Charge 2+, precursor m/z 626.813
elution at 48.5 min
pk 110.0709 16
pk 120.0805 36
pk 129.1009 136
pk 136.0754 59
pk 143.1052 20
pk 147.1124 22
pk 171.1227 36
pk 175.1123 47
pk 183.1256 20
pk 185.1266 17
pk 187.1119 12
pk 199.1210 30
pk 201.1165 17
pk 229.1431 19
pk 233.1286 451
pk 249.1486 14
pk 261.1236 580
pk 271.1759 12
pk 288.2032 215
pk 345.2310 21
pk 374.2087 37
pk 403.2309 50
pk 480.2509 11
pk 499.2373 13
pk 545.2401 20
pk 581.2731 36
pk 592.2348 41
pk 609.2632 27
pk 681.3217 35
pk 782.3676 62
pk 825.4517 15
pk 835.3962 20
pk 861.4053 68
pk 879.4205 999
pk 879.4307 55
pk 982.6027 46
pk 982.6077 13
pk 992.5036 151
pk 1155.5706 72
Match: PYIPTYDDLR
Probability correct: 0.99
Modifications: none
Formula: C58H85N13O18
Cleavages seen: 7 of 9
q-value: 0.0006
Neutral mass: 1251.611 Da
Order taken from the database: Y6-D7, L9-R10
Annotation: 879.4205 y_7 | 261.1236 b_2 | 233.1286 a_2 | 288.2032 y_2 | 992.5036 y_8 | 1155.5706 y_9 | 861.4053 y_7-18 | 782.3676 y_6 | 136.0754 immonium Y | 403.2309 y_3 | 374.2087 b_3 | 681.3217 y_5 | 271.1759 y_2-17

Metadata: Enzyme: trypsin.